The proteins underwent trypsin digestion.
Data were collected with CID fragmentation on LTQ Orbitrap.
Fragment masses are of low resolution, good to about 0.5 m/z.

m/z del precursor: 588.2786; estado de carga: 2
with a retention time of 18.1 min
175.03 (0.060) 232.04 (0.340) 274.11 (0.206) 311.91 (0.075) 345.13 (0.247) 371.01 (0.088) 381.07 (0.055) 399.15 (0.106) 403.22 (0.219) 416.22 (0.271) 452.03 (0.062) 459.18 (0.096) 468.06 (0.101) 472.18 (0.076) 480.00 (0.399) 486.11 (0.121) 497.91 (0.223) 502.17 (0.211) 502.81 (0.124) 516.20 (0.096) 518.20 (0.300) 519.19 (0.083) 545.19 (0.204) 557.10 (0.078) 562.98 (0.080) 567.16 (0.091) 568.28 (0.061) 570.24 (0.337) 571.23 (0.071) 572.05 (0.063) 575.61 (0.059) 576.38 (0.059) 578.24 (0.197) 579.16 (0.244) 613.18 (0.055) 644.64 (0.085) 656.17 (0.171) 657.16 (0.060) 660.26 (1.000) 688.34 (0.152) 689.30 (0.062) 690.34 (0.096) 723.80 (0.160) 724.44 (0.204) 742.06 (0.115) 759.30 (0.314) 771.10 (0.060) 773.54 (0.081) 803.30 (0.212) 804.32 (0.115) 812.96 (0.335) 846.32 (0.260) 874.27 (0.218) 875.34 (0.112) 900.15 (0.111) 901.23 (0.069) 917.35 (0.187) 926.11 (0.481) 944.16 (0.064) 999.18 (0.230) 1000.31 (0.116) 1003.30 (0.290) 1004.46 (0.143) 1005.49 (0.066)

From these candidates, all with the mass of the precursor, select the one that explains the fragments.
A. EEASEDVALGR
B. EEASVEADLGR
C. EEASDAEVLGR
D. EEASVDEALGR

EEASVDEALGR, listed as D. The counts of b and y ions that match are 9 for A, 10 for B, 9 for C and 12 for D.

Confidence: 0.99
Peaks accounted for: [(660.26, "y6"), (232.04, "y2"), (759.30, "y7"), (416.22, "y4"), (846.32, "y8"), (345.13, "y3"), (579.16, "parent-18(2+)"), (803.30, "a8"), (545.19, "y5"), (917.35, "y9"), (399.15, "y4-17 or b4-18"), (459.18, "y9(2+)"), (516.20, "b5"), (311.91, "b3-18"), (175.03, "y1"), (613.18, "b6-18")]